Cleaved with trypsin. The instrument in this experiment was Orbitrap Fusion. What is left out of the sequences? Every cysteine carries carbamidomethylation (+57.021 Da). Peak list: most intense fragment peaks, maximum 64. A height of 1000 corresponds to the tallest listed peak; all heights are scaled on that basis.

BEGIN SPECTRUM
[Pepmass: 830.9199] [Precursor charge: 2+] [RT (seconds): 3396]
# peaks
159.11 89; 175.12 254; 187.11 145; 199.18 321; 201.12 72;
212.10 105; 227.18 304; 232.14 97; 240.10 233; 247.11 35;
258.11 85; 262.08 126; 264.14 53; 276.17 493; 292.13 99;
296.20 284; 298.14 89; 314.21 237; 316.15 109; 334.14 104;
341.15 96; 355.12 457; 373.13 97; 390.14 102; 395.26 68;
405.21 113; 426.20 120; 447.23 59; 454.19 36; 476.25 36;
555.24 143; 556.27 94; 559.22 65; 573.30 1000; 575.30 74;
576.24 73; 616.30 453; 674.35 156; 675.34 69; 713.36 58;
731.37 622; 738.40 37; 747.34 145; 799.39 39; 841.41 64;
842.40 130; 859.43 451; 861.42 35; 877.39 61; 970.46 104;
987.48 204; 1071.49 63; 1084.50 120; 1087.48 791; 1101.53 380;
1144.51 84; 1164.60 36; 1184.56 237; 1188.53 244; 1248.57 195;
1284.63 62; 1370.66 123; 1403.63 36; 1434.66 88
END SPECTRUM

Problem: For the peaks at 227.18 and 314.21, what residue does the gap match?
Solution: Observed difference: 87.03. Matching residue: serine (S). Residue mass: 87.03.

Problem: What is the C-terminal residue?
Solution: It is arginine (R).

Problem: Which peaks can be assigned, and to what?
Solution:
- y1, 175.12
- y2, 276.17
- y3, 405.21
- y4, 476.25
- y5, 573.30
- y7, 731.37
- y8, 859.43
- y10, 1101.53
- y11, 1248.57
- y13, 1434.66
- b2, 227.18
- b3, 314.21
- y7-H2O, 713.36
- y8-H2O, 841.41
- y8-NH3, 842.40
- y10-NH3, 1084.50
- y11-CH4SO, 1184.56
- y13-CH4SO, 1370.66
- b3-H2O, 296.20
- b4-H2O, 395.26
- b9-NH3, 970.46
- a2, 199.18
- internal SV-CO, 159.11
- internal SV, 187.11
- internal LS, 201.12
- internal VM[Oxidation], 247.11
- internal M[Oxidation]N, 262.08
- internal PAE, 298.14
- internal SVM[Oxidation], 334.14
- internal M[Oxidation]NQ, 390.14
- internal LSVM[Oxidation], 447.23

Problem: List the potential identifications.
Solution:
1. LLSVM[Oxidation]NQQGTPAETR: 0.99
Looks chimeric with: EQDVTPNEMPGTEGR (2+, m/z 830.37): y2 232.14, b2 258.11, y6 616.30, y7 747.34, y10 1087.48, y11 1188.53